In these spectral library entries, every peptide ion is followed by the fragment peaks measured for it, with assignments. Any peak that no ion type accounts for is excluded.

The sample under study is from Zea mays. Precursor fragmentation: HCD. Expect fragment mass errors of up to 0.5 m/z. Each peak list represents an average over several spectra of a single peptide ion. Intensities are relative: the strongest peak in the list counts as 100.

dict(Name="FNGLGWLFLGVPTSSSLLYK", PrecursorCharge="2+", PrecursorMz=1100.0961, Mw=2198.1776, peakList={
    129.15: (10, "y1-H2O"),
    136.10: (9, "immonium Y"),
    159.01: (21, "immonium W"),
    244.07: (17, "b2-H2O"),
    262.11: (16, "b2"),
    310.17: (21, "y2"),
    319.17: (23, "b3"),
    414.30: (11, "b4-H2O"),
    423.36: (9, "y3"),
    623.47: (14, "y5"),
    658.24: (21, "b6-NH3"),
    659.14: (9, "b6-NH3 isotope"),
    760.36: (9, "a7"),
    771.33: (17, "b7-NH3"),
    788.36: (10, "b7"),
    995.50: (100, "y9"),
    996.60: (45, "y9 isotope"),
    1094.66: (15, "y10"),
    1095.57: (9, "y10 isotope"),
    1151.58: (47, "y11"),
    1152.63: (29, "y11 isotope"),
    1264.67: (22, "y12"),
    1265.66: (20, "y12 isotope"),
    1411.77: (33, "y13"),
    1412.78: (22, "y13 isotope"),
    1524.95: (17, "y14"),
    1525.87: (10, "y14 isotope")
})
Conf.: 99%